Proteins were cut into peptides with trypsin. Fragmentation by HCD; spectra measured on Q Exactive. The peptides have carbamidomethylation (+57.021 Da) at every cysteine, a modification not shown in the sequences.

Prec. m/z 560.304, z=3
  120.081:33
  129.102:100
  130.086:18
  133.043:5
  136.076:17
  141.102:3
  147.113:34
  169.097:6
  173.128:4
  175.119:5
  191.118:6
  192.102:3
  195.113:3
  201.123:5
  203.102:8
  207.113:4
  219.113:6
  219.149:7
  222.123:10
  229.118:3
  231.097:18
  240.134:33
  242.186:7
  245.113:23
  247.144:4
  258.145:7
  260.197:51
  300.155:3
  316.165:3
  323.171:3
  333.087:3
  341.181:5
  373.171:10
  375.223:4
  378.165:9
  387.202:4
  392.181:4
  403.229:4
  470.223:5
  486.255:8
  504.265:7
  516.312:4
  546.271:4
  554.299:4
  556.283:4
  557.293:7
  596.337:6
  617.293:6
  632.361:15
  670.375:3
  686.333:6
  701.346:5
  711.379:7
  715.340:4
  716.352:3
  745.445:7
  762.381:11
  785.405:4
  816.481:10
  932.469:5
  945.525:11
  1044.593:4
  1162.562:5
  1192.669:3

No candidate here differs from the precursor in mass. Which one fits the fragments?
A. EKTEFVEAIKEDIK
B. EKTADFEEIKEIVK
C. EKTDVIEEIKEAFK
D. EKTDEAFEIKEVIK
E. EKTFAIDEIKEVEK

It is A, EKTEFVEAIKEDIK.

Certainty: 99%
What each peak is:
y1 147.113
y2 260.197
y3 375.223
y4 504.265
y5 632.361
y6 745.445
y7 816.481
y8 945.525
y9 1044.593
y10^2 596.337
y12^2 711.379
b2 258.145
y1-H2O 129.102
y1-NH3 130.086
y2-H2O 242.186
y4-H2O 486.255
b2-H2O 240.134
b3-H2O 341.181
b4-H2O 470.223
b5-H2O 617.293
b12-H2O^2 701.346
p-H2O^3 554.299
int(VE-CO) 201.123
int(TE-CO) 203.102
int(FV-CO) 219.149
int(VE) 229.118
int(TE) 231.097
int(FV) 247.144
int(VEA) 300.155
int(KED) 373.171
int(TEF) 378.165
immonium F 120.081